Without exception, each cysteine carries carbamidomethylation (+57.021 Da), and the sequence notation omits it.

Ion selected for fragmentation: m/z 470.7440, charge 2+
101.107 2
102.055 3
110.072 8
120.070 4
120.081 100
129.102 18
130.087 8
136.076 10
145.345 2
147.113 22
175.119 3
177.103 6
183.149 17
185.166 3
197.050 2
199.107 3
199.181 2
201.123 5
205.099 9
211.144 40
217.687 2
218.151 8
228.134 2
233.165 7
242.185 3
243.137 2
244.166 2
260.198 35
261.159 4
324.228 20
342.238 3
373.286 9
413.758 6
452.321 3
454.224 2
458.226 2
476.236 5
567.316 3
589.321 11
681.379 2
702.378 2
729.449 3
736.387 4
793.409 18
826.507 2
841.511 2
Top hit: FGFLEEAK [99%]
PTMs: none
Precursor error: +3.5 ppm
Share of listed intensity explained: 55%
Bonds covered: 6 of 7
Neutral mass: 939.473 Da
Peptide ends: one end was not made by the enzyme
Order taken from the database: none
Marked peaks: 147.113: y1 +K; 218.151: y2 +A; 476.236: y4 +EE; 589.321: y5 +L; 736.387: y6 +F; 793.409: y7 +G; 205.099: b2 +FG; 129.102: y1-H2O; 130.087: y1-NH3; 201.123: y2-NH3; 458.226: y4-H2O; 177.103: a2; 233.165: int FL-CO; 243.137: int LE; 261.159: int FL; 101.107: immonium K; 102.055: immonium E; 120.081: immonium F

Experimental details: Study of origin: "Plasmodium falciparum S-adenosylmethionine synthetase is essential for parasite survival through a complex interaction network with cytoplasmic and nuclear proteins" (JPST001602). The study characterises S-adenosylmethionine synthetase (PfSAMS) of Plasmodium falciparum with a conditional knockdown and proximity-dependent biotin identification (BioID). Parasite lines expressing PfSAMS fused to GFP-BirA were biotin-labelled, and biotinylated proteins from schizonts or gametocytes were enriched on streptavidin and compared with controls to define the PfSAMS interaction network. The sample: organism: Plasmodium falciparum; strain: NF54; extract: streptavidin pull-down of biotinylated proteins; method: nanoLC-MS/MS Orbitrap Exploris 480 DDA positive mode. Digestion: trypsin. Precursors were fragmented using HCD.